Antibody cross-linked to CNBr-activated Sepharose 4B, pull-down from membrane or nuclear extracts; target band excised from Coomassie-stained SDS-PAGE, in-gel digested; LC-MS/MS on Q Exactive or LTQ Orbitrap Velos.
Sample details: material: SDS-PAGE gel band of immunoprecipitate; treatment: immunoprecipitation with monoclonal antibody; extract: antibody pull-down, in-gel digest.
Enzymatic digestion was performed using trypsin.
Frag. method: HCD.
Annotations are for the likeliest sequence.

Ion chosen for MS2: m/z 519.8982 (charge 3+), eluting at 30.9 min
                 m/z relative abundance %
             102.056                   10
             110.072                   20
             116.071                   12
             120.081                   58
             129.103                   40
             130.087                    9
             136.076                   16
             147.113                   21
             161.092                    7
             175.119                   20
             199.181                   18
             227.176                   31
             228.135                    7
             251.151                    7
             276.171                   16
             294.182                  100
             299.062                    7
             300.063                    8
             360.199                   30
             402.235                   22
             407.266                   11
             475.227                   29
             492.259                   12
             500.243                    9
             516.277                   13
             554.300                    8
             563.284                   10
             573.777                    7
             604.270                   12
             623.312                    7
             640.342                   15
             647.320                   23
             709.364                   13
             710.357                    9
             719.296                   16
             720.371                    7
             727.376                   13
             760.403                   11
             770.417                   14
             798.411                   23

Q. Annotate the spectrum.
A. 120.081 imm. F, 360.199 y3, 475.227 y4, 175.119 y1, 719.296 y6, 604.270 y5, 102.056 imm. E, 563.284 b5, 710.357 b6

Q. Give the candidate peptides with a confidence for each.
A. TKADFFEDEN(deam)GQR
P(correct): 99%

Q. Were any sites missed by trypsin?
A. Number missed: 1, directly after K2.

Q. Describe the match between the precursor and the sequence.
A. The error is -1.0 ppm relative to the theoretical m/z of 519.8987.

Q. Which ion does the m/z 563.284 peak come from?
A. The ion at m/z 563.284 is b5, corresponding to the first 5 residues (TKADF), charge 1+.